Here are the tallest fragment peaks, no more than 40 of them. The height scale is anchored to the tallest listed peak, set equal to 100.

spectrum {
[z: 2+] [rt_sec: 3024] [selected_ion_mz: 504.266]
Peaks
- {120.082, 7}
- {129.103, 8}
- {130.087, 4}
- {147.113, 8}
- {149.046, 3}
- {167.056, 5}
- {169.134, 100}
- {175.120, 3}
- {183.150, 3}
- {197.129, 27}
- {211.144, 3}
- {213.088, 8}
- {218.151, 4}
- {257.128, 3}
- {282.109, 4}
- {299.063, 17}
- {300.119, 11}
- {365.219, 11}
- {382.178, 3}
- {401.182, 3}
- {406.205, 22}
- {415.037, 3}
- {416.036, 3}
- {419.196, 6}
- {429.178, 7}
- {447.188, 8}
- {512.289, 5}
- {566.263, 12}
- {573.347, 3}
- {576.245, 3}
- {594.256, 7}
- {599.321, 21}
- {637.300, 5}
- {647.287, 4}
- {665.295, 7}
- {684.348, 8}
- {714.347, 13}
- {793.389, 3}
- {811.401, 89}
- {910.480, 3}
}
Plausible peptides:
- PVPDSFFAK (confident, 99%)
Modifications: none
Source protein: Pre-mRNA-processing factor 6 (PRPF6, O94906)
Species: Homo sapiens
Measured neutral mass: 1006.517 Da
Peak identities: 120.082 imm. F, 129.103 y1-H2O, 130.087 y1-NH3, 147.113 y1, 169.134 a2, 197.129 b2, 213.088 PD internal, 218.151 y2, 282.109 PDS-H2O internal, 300.119 PDS internal, 365.219 y3, 382.178 SFF internal, 406.205 y7++, 447.188 PDSF internal, 512.289 y4, 594.256 PDSFF internal, 599.321 y5, 665.295 PDSFFA internal, 714.347 y6, 793.389 y7-H2O, 811.401 y7

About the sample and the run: The sample derives from Homo sapiens. Dissociation method: HCD.